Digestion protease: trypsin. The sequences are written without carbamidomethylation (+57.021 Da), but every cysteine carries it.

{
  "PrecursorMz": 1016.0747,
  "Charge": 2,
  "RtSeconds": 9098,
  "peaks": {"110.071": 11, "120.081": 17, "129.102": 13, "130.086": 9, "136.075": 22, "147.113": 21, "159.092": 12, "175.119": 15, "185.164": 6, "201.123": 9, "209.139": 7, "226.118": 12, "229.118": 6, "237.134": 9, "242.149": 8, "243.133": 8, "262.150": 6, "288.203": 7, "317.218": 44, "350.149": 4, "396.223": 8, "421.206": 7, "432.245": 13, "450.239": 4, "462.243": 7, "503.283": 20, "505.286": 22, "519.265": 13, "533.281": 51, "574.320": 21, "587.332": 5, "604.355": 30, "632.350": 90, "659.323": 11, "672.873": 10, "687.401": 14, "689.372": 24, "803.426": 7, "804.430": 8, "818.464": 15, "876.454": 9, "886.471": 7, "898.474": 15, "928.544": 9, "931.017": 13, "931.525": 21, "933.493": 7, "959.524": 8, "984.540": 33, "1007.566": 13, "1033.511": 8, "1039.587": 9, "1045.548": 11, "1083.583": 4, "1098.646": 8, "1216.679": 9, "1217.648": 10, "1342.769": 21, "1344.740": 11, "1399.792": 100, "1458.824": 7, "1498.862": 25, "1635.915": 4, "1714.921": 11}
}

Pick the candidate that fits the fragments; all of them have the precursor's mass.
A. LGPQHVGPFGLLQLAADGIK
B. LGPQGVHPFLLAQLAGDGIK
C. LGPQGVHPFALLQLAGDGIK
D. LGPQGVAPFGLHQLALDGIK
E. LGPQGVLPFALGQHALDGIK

The answer is LGPQHVGPFGLLQLAADGIK, option A. b and y ions matched in the spectrum: 25 for A, 14 for B, 14 for C, 10 for D and 10 for E.

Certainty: 99%
Identified fragments: y14 = 1399.792; b6 = 632.350; b5 = 533.281; y3 = 317.218; a6 = 604.355; y15 = 1498.862; b7 = 689.372; a5 = 505.286; y6 = 574.320; y1 = 147.113; y13 = 1342.769; y18^2+i = 931.525; y5 = 503.283; immonium F = 120.081; y16^2 = 818.464; y7 = 687.401; y4 = 432.245; internal PQHVG = 519.265; y1-18 = 129.102; y18^2 = 931.017; precursor-17^2 = 1007.566; internal PQ = 226.118; immonium H = 110.071; b13 = 1344.740; b17 = 1714.921; b13^2 = 672.873; internal HV = 237.134; b12 = 1216.679; y9 = 928.544; y1-17 = 130.086; y11 = 1098.646; internal LQ = 242.149; y19^2 = 959.524; b4 = 396.223; b9 = 933.493; internal PQHV = 462.243; b18^2 = 886.471; internal HV-28 = 209.139; y16 = 1635.915